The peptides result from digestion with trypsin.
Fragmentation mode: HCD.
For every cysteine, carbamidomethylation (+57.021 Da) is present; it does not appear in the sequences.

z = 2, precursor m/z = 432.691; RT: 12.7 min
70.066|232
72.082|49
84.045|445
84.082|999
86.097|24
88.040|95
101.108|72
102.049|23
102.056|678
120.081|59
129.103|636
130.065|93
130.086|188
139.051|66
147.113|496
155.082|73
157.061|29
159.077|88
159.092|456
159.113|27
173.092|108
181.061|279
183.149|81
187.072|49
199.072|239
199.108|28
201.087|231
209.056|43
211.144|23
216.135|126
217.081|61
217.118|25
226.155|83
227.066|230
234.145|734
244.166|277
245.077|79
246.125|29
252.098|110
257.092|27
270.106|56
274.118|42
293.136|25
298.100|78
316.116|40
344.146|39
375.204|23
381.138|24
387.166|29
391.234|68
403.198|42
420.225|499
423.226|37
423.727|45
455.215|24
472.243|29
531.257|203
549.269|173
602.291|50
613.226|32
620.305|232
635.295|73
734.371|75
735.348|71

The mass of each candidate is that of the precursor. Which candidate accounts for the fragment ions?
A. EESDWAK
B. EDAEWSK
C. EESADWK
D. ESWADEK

Best fit: B

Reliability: 99%
Fragment annotation:
imm(K-NH3)	84.082
y2	234.145
a1	102.056
y1-H2O	129.103
y3	420.225
y1	147.113
imm(W)	159.092
imm(E-H2O)	84.045
y5	620.305
AE internal	201.087
b2-H2O	227.066
y4-H2O	531.257
y1-NH3	130.086
y4	549.269
y2-H2O	216.135
AE-CO internal	173.092
imm(D)	88.040
DA-CO internal	159.077
b2	245.077
b3-H2O	298.100
imm(K)	101.108
a2	217.081
y5-H2O	602.291
DA internal	187.072
y3-NH3	403.198
WS internal	274.118
b3	316.116
b5-H2O	613.226
AEW internal	387.166
WS-CO internal	246.125
y2-NH3	217.118